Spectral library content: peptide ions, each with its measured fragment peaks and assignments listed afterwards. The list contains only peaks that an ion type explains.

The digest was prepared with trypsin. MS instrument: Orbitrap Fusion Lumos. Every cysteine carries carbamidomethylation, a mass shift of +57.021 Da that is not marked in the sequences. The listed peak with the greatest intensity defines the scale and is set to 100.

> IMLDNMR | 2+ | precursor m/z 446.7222
104.053 5.8 = immonium M
112.086 1.1 = immonium R-NH3
158.092 2.5 = y1-NH3
175.119 11.4 = y1
217.136 55.2 = a2
229.117 1.2 = LD internal
230.077 1.6 = DN internal
245.131 9.5 = b2
289.130 4.1 = y2-NH3
306.159 3.0 = y2
343.162 4.9 = LDN internal
403.174 5.5 = y3-NH3
420.201 37.6 = y3
474.200 2.2 = MLDN internal
518.201 3.3 = y4-NH3
535.228 26.0 = y4
631.287 4.4 = y5-NH3
648.312 100.0 = y5
779.352 64.3 = y6
Confidence: high, 99%

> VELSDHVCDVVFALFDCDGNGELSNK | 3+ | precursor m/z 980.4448
120.081 69.9 = immonium F
129.102 10.2 = y1-H2O
147.113 9.5 = y1
201.123 7.4 = a2
219.113 11.8 = FA internal
229.118 8.7 = b2
247.144 5.8 = VF internal
261.155 18.0 = y2
348.187 27.5 = y3
461.270 23.1 = y4
577.758 21.3 = b10²⁺
647.336 15.9 = y6
653.325 7.4 = a6
681.318 17.4 = b6
780.387 23.4 = b7
818.400 20.9 = y8
933.424 8.8 = y9
940.419 7.6 = b8
1037.429 5.1 = b9-H2O
1055.443 95.6 = b9
1093.456 20.5 = y10
1126.515 44.0 = a10
1154.511 100.0 = b10
1208.479 37.4 = y11
1253.581 81.5 = b11
1355.547 32.2 = y12
1400.651 12.1 = b12
1468.622 6.0 = y13
1471.683 20.3 = b13
1539.666 4.8 = y14
Confidence: high, 99%

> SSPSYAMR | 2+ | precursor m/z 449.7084
147.076 22.3 = a2
175.072 10.9 = b2
175.119 25.4 = y1
377.195 15.3 = y3
540.259 41.1 = y4
627.285 93.6 = y5
724.343 100.0 = y6
Confidence: high, 99%

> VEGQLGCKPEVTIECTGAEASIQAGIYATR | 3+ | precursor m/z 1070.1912
175.119 16.5 = y1
187.144 7.8 = TI-CO internal
201.122 14.5 = a2
215.139 7.8 = TI internal
227.102 9.5 = PE internal
229.118 25.6 = b2
276.166 9.9 = y2
297.119 9.1 = EGQ-H2O internal
315.130 11.1 = EGQ internal
326.170 10.7 = PEV internal
347.204 15.6 = y3
414.200 18.3 = b4
510.266 41.7 = y4
527.281 11.4 = b5
623.349 9.9 = y5
680.372 58.8 = y6
751.409 60.8 = y7
872.423 10.7 = b8
879.466 100.0 = y8
992.548 47.2 = y9
1079.581 99.3 = y10
1150.619 75.7 = y11
1197.602 8.9 = b11
1261.648 11.2 = y12-H2O
1279.652 73.1 = y12
1298.649 16.9 = b12
1350.694 26.9 = y13
1407.725 58.2 = y14
1411.724 10.4 = b13
1508.761 8.1 = y15
Confidence: high, 99%

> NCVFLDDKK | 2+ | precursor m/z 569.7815
120.081 8.8 = immonium F
129.102 24.9 = y1-H2O
130.086 5.4 = y1-NH3
147.113 11.3 = y1
232.111 13.3 = CV-CO internal
244.128 5.2 = y4-H2O²⁺
247.086 11.7 = a2
247.143 6.5 = VF internal
258.053 8.1 = b2-NH3
260.106 6.4 = CV internal
275.080 63.8 = b2
275.207 32.7 = y2
357.124 5.7 = b3-NH3
359.156 5.5 = DDK internal
374.148 31.9 = b3
390.233 16.3 = y3
472.240 6.1 = LDDK internal
491.212 7.9 = FLDD internal
505.261 18.2 = y4
618.344 22.3 = y5
747.404 10.1 = y6-H2O
765.413 100.0 = y6
864.481 75.8 = y7
1024.509 11.4 = y8
Confidence: high, 99%